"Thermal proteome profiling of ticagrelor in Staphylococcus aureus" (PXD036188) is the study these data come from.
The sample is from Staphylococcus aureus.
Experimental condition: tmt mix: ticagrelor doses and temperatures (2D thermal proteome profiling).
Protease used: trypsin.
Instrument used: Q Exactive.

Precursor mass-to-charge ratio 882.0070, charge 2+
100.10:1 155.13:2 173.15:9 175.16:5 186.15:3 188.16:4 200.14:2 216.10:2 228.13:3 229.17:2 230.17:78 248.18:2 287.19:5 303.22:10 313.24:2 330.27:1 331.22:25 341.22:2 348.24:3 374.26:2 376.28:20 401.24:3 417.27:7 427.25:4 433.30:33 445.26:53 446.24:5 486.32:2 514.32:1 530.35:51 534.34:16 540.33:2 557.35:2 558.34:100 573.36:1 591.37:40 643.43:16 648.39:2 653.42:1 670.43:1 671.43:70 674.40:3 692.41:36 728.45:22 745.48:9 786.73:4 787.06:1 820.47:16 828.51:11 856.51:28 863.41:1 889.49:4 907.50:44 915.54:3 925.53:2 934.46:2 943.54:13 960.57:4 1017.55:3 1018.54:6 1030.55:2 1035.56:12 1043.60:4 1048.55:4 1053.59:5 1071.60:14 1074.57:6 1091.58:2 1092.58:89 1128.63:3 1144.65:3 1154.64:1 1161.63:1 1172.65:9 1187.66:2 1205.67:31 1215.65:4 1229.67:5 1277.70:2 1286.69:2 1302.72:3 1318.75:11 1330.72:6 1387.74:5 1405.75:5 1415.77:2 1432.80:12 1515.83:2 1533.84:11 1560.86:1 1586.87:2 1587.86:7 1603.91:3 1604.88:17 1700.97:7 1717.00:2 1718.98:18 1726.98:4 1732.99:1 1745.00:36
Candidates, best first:
  [TMT6plex]-TNLIGQSQTGTGK[TMT6plex]: 99%
Chemical formula: C69[13C]8H133N19[15N]2O25 | Precursor error: +0.2 ppm | Explained intensity: 82% | Bond coverage: 12 of 12 | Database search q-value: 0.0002
Fragment assignments: 376.28 (y1 +K[TMT6plex]), 433.30 (y2 +G), 534.34 (y3 +T), 591.37 (y4 +G), 692.41 (y5 +T), 820.47 (y6 +Q), 907.50 (y7 +S), 1035.56 (y8 +Q), 1092.58 (y9 +G), 1205.67 (y10 +I), 1318.75 (y11 +L), 1432.80 (y12 +N), 331.22 (b1 +[TMT6plex]-T), 445.26 (b2 +N), 558.34 (b3 +L), 671.43 (b4 +I), 728.45 (b5 +G), 856.51 (b6 +Q), 943.54 (b7 +S), 1071.60 (b8 +Q), 1172.65 (b9 +T), 1229.67 (b10 +G), 1330.72 (b11 +T), 1387.74 (b12 +G), 573.36 (y4-H2O), 674.40 (y5-H2O), 889.49 (y7-H2O), 1017.55 (y8-H2O), 1018.54 (y8-NH3), 1074.57 (y9-H2O), 1187.66 (y10-H2O), 1415.77 (y12-NH3), 427.25 (b2-H2O), 540.33 (b3-H2O), 653.42 (b4-H2O), 925.53 (b7-H2O), 1053.59 (b8-H2O), 1154.64 (b9-H2O), 303.22 (a1), 417.27 (a2), 530.35 (a3), 643.43 (a4), 828.51 (a6), 915.54 (a7), 1043.60 (a8), 1144.65 (a9), 1302.72 (a11), 200.14 (int NL-CO), 216.10 (int QS), 228.13 (int NL), 341.22 (int NLI), 230.17 (intact tag)